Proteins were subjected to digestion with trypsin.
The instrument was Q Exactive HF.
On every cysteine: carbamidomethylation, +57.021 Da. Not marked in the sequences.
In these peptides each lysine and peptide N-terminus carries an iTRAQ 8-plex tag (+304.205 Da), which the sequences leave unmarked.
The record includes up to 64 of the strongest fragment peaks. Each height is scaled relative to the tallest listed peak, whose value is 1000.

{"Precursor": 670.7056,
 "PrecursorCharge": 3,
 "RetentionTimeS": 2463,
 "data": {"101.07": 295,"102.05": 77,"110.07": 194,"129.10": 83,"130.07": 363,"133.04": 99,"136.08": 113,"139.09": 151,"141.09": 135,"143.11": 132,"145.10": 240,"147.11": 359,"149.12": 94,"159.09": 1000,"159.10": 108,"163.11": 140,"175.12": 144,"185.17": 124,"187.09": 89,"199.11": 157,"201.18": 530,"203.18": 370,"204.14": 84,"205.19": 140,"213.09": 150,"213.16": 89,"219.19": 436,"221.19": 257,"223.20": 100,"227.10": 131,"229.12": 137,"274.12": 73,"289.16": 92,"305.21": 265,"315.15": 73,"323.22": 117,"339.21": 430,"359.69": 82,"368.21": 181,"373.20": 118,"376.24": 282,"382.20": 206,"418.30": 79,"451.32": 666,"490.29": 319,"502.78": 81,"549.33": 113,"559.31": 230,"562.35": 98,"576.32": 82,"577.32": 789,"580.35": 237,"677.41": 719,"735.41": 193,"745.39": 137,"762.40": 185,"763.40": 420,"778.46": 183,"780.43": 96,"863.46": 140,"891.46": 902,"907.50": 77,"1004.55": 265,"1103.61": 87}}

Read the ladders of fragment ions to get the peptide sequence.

Given a precursor m/z of 670.7056 and a charge of 3+, the neutral mass equals 2009.095 Da.

y ladder, read from the C-terminal end, beginning with water plus a proton (19.018):
y1 451.32: +432.30 = K(+304.21)
y2 580.35: +129.03 = E
y3 677.41: +97.06 = P
y4 778.46: +101.05 = T
y5 907.50: +129.04 = E
From the last y ion to the whole peptide (MH+): 1102.60 = an unassigned stretch

With a proton (1.007) as the starting point, the b ladder from the N-terminus reads:
b1 376.24: +375.23 = A with the terminal +304.21
b2 490.29: +114.05 = N
b3 577.32: +87.03 = S
b4 763.40: +186.08 = W
b5 891.46: +128.06 = Q
b6 1004.55: +113.09 = L/I
b7 1103.61: +99.06 = V

The peptide in the match is ANSWQLVETPEK, at 2009.104 Da by calculation. The ladders do not distinguish L from I.

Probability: 0.99
Fragment annotation:
- imm(Q), 101.07
- imm(E), 102.05
- imm(W), 159.09
- internal LV-CO, 185.17
- internal TP, 199.11
- internal LV, 213.16
- internal PE, 227.10
- internal VE, 229.12
- internal SW, 274.12
- internal WQ, 315.15
- y3^2, 339.21
- b1, 376.24
- y1, 451.32
- b2, 490.29
- a3, 549.33
- b3-H2O, 559.31
- y2-H2O, 562.35
- b3, 577.32
- y2, 580.35
- y3, 677.41
- a4, 735.41
- b4-H2O, 745.39
- b4, 763.40
- y4, 778.46
- a5, 863.46
- b5, 891.46
- y5, 907.50
- b6, 1004.55
- b7, 1103.61